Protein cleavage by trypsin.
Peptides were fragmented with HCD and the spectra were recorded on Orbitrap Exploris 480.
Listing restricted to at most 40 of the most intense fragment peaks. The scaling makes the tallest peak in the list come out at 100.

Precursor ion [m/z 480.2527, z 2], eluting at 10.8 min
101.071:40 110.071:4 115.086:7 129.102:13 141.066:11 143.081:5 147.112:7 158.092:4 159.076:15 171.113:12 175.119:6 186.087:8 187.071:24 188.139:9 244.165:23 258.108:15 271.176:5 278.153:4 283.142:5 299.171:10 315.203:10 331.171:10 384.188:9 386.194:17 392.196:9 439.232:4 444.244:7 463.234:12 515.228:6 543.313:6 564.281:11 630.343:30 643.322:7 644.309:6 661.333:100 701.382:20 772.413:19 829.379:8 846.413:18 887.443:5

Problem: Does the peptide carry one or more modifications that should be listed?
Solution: Modifications to report: none.

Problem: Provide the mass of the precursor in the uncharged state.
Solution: Result 958.491 Da; calc: (m/z − 1.00728) × 2.

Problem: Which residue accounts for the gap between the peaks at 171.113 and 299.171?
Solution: Measured gap 128.058 versus residue mass 128.059: a match to glutamine (Q).

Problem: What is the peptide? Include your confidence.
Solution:
  LGQPTANMK (99%)

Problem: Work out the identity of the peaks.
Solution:
101.071,imm(Q)
129.102,y(1)-18
147.112,y(1)
158.092,internal GQ-28
171.113,b(2)
186.087,internal GQ
271.176,a(3)
278.153,y(2)
283.142,internal GQP
299.171,b(3)
331.171,y(6)^2
384.188,internal GQPT
386.194,y(7)-18^2
392.196,y(3)
463.234,y(4)
515.228,internal PTANM
564.281,y(5)
643.322,y(6)-18
644.309,y(6)-17
661.333,y(6)
829.379,y(8)-17
846.413,y(8)

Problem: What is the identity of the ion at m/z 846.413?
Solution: m/z 846.413 represents y(8), namely the last 8 residues (GQPTANMK), charge 1+.

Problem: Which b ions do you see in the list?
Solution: b2 and b3.